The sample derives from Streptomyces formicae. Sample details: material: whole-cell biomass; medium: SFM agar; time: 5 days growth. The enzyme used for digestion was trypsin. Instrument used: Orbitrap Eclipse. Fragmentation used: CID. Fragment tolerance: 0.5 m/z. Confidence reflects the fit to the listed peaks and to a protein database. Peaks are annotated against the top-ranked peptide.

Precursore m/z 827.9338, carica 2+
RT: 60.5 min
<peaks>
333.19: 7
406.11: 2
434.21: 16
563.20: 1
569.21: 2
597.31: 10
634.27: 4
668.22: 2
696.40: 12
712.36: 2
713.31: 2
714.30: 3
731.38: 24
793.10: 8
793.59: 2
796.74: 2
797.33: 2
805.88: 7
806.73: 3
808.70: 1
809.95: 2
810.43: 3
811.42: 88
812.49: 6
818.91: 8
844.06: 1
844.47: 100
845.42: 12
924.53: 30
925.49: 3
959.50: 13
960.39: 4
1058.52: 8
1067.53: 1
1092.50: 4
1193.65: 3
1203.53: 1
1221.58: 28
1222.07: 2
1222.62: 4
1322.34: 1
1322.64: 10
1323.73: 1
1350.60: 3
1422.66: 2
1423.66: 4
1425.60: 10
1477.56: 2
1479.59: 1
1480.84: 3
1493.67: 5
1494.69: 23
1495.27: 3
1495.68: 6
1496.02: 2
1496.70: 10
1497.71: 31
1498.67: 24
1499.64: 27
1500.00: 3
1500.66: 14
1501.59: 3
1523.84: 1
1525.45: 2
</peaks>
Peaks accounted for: 333.19 = y3, 634.27 = y6, 731.38 = y7, 844.47 = y8, 959.50 = y9, 1058.52 = y10, 1221.58 = y11, 434.21 = b1, 597.31 = b2, 696.40 = b3, 811.42 = b4, 924.53 = b5, 1092.50 = b7, 1193.65 = b8, 1322.64 = b9, 1423.66 = b10, 1480.84 = b11, 714.30 = y7-NH3, 569.21 = a2, 818.91 = prec-H2O++, 812.49 = b4 isotope, 845.42 = y8 isotope, 925.49 = b5 isotope, 960.39 = y9 isotope, 1323.73 = b9 isotope
Top candidate: (+304.21)-EYVDLPATETGR
Estimated probability: 99%
Not ruled out: -
Precursor mass error: -0.2 ppm; Neutral mass: 1653.853 Da